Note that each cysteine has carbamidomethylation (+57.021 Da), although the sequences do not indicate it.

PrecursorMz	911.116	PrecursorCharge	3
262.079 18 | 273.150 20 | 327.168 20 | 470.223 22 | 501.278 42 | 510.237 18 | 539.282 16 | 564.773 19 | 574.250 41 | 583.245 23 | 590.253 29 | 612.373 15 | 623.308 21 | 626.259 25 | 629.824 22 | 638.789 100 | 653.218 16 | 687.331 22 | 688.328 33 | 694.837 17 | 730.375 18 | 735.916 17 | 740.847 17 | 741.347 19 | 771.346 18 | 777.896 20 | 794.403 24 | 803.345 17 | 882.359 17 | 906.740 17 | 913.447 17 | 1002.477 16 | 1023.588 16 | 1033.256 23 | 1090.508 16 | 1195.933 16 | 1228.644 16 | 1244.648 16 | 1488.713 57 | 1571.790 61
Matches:
1. NM(+15.99)VTGAAQMDGAILVVAATDGPMPQTR (prob. 55%)
2. NMVTGAAQM(+15.99)DGAILVVAATDGPMPQTR (prob. 5%)
Measured neutral mass: 2730.326 Da
Assigned peaks (top candidate): 501.278 = y4; 590.253 = b6; 771.346 = b8-H2O; 1002.477 = y9; 1488.713 = b15

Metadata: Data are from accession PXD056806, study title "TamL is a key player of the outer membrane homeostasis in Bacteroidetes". Organism(s): Flavobacterium johnsoniae. Conditions of this sample: medium: CYE medium. Digestion enzyme: trypsin. The instrument was timsTOF Pro.